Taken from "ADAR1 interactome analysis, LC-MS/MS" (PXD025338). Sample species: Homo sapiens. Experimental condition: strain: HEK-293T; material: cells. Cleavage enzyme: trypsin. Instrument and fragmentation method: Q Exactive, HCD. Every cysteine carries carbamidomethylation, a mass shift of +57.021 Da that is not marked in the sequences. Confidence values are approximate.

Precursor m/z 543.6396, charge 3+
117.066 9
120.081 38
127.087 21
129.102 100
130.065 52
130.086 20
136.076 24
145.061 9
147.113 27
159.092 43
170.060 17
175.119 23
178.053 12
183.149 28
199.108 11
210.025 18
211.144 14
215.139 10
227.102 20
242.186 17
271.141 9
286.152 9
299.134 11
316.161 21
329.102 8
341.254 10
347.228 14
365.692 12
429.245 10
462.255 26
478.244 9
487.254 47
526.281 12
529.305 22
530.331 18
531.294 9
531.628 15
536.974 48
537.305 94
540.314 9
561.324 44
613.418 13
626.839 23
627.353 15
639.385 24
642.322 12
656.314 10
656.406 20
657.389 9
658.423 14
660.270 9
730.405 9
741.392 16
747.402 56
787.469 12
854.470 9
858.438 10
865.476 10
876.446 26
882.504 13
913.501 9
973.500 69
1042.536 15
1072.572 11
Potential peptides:
#1 SGK(+43.01)LKVPEWVDTVK | 0.75
#2 (+43.01)-SGKLKVPEWVDTVK | 0.15
Fragment matches for the leading candidate:
117.07 a2
129.10 y1-H2O
130.09 y1-NH3
145.06 b2
147.11 y1
159.09 W immonium
199.11 int(PE-CO)
227.10 int(PE)
242.19 int(LK)
299.13 b3-NH3
316.16 b3
341.25 int(LKV)
347.23 y3
365.69 y6-NH3++
429.25 b4
462.26 y4
478.24 y8-H2O++
487.25 y8++
526.28 b9-NH3++
540.31 b5-NH3
561.32 y5
639.39 b6-NH3
656.41 b6
747.40 y6
858.44 y7-H2O
865.48 b8-NH3
876.45 y7
882.50 b8
973.50 y8
1072.57 y9